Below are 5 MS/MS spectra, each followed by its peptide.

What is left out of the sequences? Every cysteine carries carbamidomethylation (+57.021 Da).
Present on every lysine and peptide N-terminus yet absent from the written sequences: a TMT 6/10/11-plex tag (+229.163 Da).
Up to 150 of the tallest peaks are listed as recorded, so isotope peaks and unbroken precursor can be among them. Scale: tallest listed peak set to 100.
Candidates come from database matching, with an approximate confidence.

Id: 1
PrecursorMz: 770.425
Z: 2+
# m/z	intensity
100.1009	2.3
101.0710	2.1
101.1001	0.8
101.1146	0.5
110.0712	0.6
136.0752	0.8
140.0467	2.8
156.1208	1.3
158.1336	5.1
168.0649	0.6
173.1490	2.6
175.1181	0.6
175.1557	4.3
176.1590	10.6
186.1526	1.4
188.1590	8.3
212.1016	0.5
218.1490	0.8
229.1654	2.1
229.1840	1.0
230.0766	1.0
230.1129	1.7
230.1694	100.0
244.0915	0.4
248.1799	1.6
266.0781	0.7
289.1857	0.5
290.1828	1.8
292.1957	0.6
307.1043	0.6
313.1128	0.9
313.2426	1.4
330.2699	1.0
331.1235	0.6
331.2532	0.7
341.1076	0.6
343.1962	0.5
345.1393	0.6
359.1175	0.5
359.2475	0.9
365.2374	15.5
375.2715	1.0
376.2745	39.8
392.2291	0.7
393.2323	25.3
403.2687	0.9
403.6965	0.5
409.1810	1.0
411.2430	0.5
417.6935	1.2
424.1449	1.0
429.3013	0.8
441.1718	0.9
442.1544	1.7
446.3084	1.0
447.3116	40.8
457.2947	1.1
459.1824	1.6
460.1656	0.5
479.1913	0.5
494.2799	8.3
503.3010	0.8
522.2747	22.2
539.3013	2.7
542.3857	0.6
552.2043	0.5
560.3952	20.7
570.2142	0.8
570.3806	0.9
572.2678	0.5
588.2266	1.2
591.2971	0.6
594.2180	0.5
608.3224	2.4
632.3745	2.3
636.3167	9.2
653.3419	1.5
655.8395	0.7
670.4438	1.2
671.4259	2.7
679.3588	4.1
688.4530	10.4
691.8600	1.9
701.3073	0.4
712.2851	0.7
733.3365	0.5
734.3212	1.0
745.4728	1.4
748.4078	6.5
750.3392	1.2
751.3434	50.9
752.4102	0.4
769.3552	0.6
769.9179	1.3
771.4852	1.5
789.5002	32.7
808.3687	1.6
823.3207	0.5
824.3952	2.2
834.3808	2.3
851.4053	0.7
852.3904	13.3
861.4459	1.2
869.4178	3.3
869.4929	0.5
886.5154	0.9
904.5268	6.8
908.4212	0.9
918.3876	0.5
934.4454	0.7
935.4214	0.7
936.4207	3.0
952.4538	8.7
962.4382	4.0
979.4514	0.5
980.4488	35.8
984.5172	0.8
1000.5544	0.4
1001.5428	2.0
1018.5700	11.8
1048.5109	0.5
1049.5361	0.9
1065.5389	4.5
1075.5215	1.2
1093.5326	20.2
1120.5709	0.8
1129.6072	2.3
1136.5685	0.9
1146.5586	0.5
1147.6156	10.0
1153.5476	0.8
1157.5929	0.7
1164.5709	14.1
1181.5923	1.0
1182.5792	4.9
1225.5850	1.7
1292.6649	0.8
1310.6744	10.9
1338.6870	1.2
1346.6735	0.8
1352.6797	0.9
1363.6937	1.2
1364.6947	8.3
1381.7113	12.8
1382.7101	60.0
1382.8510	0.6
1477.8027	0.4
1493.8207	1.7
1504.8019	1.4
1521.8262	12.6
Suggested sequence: YENDTQIAK (0.99)
Chemical formula: C62[13C]8H112N14[15N]2O22; Neutral mass: 1538.835 Da; Order not fixed by the main ion series: none
Peak assignments: y1 376.2745 | y2 447.3116 | y3 560.3952 | y4 688.4530 | y5 789.5002 | y6 904.5268 | y7 1018.5700 | y8 1147.6156 | b1 393.2323 | b2 522.2747 | b3 636.3167 | b4 751.3434 | b5 852.3904 | b6 980.4488 | b7 1093.5326 | b8 1164.5709 | y1-NH3 359.2475 | y2-H2O 429.3013 | y3-H2O 542.3857 | y4-H2O 670.4438 | y4-NH3 671.4259 | y6-H2O 886.5154 | y7-H2O 1000.5544 | y7-NH3 1001.5428 | y8-H2O 1129.6072 | b4-H2O 733.3365 | b4-NH3 734.3212 | b5-H2O 834.3808 | b6-H2O 962.4382 | b7-H2O 1075.5215 | b8-H2O 1146.5586 | a1 365.2374 | a2 494.2799 | a3 608.3224 | a5 824.3952 | a6 952.4538 | a7 1065.5389 | a8 1136.5685 | internal TQ-H2O 212.1016 | internal ND 230.0766 | internal TQ 230.1129 | internal EN 244.0915 | internal NDT-H2O 313.1128 | internal NDT 331.1235 | internal END-H2O 341.1076 | internal TQI 343.1962 | internal DTQ 345.1393 | internal END 359.1175 | internal NDTQ 459.1824 | internal ENDT 460.1656 | imm. Q 101.0710 | imm. Y 136.0752 | cleaved tag 230.1694

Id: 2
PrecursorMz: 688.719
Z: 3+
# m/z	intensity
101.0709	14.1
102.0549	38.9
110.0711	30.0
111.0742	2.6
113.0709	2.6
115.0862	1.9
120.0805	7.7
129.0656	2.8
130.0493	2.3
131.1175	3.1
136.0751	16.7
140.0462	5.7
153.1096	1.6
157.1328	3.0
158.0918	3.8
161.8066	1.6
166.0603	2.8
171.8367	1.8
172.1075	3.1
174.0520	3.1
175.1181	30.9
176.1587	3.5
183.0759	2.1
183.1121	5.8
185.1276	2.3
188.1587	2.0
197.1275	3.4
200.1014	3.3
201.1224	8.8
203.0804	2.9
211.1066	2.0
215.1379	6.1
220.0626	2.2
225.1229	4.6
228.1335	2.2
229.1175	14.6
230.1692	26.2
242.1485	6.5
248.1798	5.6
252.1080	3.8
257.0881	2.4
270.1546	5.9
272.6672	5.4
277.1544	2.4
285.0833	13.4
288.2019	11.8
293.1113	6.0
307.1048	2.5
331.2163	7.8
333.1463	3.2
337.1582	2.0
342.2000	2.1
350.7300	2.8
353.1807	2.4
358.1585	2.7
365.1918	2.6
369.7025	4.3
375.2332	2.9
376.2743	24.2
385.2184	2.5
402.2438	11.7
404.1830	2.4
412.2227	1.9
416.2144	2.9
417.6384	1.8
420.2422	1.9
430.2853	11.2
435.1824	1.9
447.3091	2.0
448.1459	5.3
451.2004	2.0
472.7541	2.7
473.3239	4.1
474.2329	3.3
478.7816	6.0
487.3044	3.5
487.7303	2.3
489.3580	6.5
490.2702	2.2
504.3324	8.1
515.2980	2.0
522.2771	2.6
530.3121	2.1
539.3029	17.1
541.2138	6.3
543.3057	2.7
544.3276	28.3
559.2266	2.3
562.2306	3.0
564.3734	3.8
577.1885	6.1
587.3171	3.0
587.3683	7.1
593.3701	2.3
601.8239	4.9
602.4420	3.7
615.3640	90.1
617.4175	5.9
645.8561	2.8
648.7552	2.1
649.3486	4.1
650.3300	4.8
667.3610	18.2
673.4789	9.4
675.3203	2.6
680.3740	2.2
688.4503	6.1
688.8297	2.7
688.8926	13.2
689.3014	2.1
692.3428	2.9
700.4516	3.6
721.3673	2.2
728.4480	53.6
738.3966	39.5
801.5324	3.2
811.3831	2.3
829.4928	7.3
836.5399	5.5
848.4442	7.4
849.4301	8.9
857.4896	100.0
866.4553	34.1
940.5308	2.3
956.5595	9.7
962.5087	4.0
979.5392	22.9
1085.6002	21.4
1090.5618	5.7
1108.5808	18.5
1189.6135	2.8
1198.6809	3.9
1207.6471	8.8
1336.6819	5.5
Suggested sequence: TVNALEVELQAQHNLR (0.99)
Chemical formula: C86[13C]4H151N26[15N]O28; Neutral mass: 2063.135 Da; Order not fixed by the main ion series: none
Peak assignments: y1 175.1181 | y2 288.2019 | y3 402.2438 | y4 539.3029 | y4 2+ 270.1546 | y5 667.3610 | y6 738.3966 | y6 2+ 369.7025 | y7 866.4553 | y8 979.5392 | y8 2+ 490.2702 | y9 1108.5808 | y10 1207.6471 | y11 1336.6819 | b1 331.2163 | b2 430.2853 | b3 544.3276 | b4 615.3640 | b5 728.4480 | b6 857.4896 | b7 956.5595 | b8 1085.6002 | b9 1198.6809 | y1-NH3 158.0918 | y3-NH3 385.2184 | y4-NH3 522.2771 | y5-NH3 650.3300 | y6-NH3 721.3673 | y7-NH3 849.4301 | y8-NH3 962.5087 | y9-H2O 1090.5618 | a4 587.3683 | a5 700.4516 | a6 829.4928 | internal AL-CO 157.1328 | internal QA-CO 172.1075 | internal AL 185.1276 | internal QA 200.1014 | internal EV-CO 201.1224 | internal EV-H2O 211.1066 | internal NL 228.1335 | internal EV 229.1175 | internal LQ 242.1485 | internal HN 252.1080 | internal AQH 337.1582 | internal LEV 342.2000 | internal EVE 358.1585 | internal HNL 365.1918 | internal AQHN 451.2004 | imm. Q 101.0709 | imm. E 102.0549 | imm. H 110.0711 | cleaved tag 230.1692 | imm. H isotope 111.0742

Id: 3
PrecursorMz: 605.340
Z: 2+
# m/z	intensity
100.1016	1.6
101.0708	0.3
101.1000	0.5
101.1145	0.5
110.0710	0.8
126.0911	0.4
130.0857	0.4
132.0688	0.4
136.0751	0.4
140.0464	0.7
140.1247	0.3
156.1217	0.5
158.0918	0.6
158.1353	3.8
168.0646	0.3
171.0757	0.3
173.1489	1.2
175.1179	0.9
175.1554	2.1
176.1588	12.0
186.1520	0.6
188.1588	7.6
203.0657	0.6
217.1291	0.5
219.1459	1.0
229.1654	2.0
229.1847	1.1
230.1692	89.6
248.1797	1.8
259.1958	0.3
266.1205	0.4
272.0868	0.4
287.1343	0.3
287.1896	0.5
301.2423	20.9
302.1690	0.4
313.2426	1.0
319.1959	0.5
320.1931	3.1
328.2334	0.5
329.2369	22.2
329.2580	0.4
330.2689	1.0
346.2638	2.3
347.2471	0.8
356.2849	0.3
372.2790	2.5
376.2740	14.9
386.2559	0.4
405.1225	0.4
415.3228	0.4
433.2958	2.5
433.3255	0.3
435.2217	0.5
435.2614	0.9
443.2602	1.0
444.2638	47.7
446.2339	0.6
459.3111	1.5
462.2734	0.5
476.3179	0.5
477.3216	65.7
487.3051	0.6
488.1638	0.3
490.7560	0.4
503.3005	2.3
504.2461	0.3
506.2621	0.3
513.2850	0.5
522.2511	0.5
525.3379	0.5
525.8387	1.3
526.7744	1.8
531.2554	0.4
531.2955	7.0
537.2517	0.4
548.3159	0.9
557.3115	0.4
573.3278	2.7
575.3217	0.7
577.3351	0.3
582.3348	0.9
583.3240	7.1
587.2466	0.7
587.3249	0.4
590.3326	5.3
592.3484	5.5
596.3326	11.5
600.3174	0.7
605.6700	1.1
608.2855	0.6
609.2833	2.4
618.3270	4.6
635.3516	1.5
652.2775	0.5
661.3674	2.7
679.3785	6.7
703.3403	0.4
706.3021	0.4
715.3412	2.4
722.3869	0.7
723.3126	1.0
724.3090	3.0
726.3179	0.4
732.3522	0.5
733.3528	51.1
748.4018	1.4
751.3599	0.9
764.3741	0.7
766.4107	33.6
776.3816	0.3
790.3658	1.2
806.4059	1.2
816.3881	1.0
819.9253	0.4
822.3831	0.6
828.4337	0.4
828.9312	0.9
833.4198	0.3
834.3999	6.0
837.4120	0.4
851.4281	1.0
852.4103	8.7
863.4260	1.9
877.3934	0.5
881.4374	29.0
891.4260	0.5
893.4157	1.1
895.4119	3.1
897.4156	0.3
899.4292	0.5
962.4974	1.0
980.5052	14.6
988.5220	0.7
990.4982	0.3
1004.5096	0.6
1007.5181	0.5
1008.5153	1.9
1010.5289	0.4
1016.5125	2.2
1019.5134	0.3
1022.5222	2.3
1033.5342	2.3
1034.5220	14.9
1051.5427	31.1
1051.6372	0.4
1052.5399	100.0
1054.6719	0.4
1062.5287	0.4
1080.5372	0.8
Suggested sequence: VDSSDTK (0.99)
Chemical formula: C45[13C]8H90N10[15N]2O19; Neutral mass: 1208.665 Da; Order not fixed by the main ion series: none
Peak assignments: y1 376.2740 | y2 477.3216 | y3 592.3484 | y4 679.3785 | y5 766.4107 | y6 881.4374 | b1 329.2369 | b2 444.2638 | b3 531.2955 | b4 618.3270 | b5 733.3528 | b6 834.3999 | y2-H2O 459.3111 | y3-NH3 575.3217 | y4-H2O 661.3674 | y5-H2O 748.4018 | y6-H2O 863.4260 | b3-H2O 513.2850 | b4-H2O 600.3174 | b5-H2O 715.3412 | b6-H2O 816.3881 | a1 301.2423 | a3 503.3005 | a4 590.3326 | a6 806.4059 | precursor-H2O 2+ 596.3326 | internal DS 203.0657 | internal DSSD 405.1225 | cleaved tag 230.1692

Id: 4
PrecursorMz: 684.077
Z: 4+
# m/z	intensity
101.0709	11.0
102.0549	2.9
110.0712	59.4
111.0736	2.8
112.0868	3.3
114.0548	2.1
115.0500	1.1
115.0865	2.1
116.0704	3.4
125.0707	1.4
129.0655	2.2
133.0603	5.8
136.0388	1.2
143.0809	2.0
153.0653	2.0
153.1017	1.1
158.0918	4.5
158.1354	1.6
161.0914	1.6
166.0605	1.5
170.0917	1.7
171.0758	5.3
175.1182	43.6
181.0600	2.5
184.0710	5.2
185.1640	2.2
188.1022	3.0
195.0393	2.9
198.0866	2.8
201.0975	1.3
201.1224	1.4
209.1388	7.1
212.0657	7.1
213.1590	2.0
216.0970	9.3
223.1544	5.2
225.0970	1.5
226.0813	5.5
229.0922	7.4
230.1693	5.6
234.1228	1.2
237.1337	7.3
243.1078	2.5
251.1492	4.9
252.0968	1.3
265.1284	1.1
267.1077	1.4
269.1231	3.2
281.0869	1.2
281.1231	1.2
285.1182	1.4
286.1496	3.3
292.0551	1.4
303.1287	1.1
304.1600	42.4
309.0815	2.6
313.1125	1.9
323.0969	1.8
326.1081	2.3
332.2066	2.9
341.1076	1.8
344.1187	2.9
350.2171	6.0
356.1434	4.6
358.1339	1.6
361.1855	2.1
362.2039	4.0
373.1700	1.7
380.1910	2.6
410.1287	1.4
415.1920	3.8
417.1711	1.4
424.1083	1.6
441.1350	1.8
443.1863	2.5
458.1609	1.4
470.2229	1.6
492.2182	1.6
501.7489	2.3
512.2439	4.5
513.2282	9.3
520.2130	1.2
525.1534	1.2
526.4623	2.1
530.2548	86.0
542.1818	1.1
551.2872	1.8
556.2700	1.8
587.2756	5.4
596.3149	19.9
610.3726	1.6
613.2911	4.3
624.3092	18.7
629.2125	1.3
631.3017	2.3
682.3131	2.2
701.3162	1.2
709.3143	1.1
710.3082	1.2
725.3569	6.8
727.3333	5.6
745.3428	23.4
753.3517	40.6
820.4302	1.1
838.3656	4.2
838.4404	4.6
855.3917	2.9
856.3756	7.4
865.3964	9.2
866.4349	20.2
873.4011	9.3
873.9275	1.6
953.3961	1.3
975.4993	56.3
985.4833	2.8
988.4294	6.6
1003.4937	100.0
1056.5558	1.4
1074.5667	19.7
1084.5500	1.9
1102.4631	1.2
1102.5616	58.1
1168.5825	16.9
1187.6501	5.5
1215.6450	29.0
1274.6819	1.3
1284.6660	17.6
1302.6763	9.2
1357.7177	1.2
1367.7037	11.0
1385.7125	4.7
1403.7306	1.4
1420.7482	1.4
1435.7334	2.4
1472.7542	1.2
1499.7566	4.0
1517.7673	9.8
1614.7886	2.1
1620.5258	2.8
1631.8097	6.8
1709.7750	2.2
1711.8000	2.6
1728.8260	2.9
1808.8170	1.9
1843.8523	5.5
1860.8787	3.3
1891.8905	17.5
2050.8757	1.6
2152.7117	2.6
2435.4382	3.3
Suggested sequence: CPHELHVLSTNNNDQNTPEER (0.99)
Chemical formula: C109[13C]4H178N35[15N]O41S; Neutral mass: 2732.279 Da; Order not fixed by the main ion series: C1-H3, P18-E19
Peak assignments: y1 175.1182 | y2 304.1600 | y4 530.2548 | y5 631.3017 | y6 745.3428 | y7 873.4011 | y8 988.4294 | y9 1102.4631 | b3 624.3092 | b4 753.3517 | b5 866.4349 | b6 1003.4937 | b7 1102.5616 | b8 1215.6450 | b9 1302.6763 | b10 1403.7306 | b11 1517.7673 | b12 1631.8097 | b14 1860.8787 | y1-NH3 158.0918 | y2-H2O 286.1496 | y3-H2O 415.1920 | y4-H2O 512.2439 | y4-NH3 513.2282 | y5-H2O 613.2911 | y6-H2O 727.3333 | y7-H2O 855.3917 | y7-NH3 856.3756 | b6-H2O 985.4833 | b7-H2O 1084.5500 | b9-H2O 1284.6660 | b10-H2O 1385.7125 | b11-H2O 1499.7566 | b12-NH3 1614.7886 | b13-NH3 1728.8260 | b14-NH3 1843.8523 | a1 362.2039 | a3 596.3149 | a4 725.3569 | a5 838.4404 | a6 975.4993 | a7 1074.5667 | a8 1187.6501 | a9 1274.6819 | internal VL-CO 185.1640 | internal TN-CO 188.1022 | internal TN-H2O 198.0866 | internal NN-CO 201.0975 | internal LS 201.1224 | internal HV-CO 209.1388 | internal VL 213.1590 | internal TN 216.0970 | internal LH-CO 223.1544 | internal NN 229.0922 | internal HV 237.1337 | internal QN 243.1078 | internal LH 251.1492 | internal HE 267.1077 | internal STN-H2O 285.1182 | internal STN 303.1287 | internal NND 344.1187 | internal LHV 350.2171 | internal PEE 356.1434 | internal NDQ 358.1339 | internal HEL 380.1910 | internal STNN 417.1711 | internal NNND 458.1609 | imm. Q 101.0709 | imm. E 102.0549 | imm. H 110.0712 | imm. R-NH3 112.0868 | cleaved tag 230.1693 | imm. H isotope 111.0736

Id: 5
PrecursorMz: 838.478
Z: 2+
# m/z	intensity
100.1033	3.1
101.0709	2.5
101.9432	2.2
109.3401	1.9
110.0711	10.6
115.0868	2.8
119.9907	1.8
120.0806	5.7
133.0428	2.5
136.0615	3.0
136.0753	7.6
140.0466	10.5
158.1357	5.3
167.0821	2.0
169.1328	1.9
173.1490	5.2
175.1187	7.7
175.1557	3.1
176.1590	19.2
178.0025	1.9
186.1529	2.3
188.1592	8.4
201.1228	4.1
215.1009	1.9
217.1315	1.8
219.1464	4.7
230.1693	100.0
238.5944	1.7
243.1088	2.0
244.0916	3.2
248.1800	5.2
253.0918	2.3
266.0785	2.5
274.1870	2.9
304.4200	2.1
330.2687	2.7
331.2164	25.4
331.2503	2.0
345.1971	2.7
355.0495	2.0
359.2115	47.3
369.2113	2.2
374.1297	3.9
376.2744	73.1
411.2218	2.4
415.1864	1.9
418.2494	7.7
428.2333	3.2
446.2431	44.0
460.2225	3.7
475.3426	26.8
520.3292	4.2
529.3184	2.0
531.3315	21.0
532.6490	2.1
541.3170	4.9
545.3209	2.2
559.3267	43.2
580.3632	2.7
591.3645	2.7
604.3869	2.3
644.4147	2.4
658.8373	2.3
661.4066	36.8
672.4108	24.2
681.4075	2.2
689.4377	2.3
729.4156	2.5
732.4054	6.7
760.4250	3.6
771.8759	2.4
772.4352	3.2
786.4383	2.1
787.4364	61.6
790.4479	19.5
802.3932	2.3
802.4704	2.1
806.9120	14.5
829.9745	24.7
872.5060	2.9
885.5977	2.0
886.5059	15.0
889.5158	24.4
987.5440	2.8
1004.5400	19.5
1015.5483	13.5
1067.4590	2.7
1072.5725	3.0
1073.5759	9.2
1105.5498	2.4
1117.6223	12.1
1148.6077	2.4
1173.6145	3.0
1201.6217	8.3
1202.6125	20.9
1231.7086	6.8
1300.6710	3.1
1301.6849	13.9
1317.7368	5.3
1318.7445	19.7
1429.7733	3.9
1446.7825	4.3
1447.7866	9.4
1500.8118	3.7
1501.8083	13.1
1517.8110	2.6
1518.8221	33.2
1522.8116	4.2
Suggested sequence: ESIIDVEGEVK (0.99)
Chemical formula: C68[13C]8H128N14[15N]2O25; Neutral mass: 1674.941 Da; Order not fixed by the main ion series: none
Peak assignments: y1 376.2744 | y2 475.3426 | y3 604.3869 | y4 661.4066 | y5 790.4479 | y6 889.5158 | y7 1004.5400 | y8 1117.6223 | y10 1317.7368 | b1 359.2115 | b2 446.2431 | b3 559.3267 | b4 672.4108 | b5 787.4364 | b6 886.5059 | b7 1015.5483 | b8 1072.5725 | b9 1201.6217 | b10 1300.6710 | y5-H2O 772.4352 | b2-H2O 428.2333 | b3-H2O 541.3170 | a1 331.2164 | a2 418.2494 | a3 531.3315 | a4 644.4147 | a9 1173.6145 | internal SI 201.1228 | internal DV 215.1009 | cleaved tag 230.1693

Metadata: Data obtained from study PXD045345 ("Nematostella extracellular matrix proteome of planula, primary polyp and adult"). Species of origin: Nematostella vectensis. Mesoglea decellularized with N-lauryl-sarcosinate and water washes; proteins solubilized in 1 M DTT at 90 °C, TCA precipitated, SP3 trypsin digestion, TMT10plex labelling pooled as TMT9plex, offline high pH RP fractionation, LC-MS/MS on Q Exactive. The digestion used trypsin. Instrument of acquisition: Q Exactive.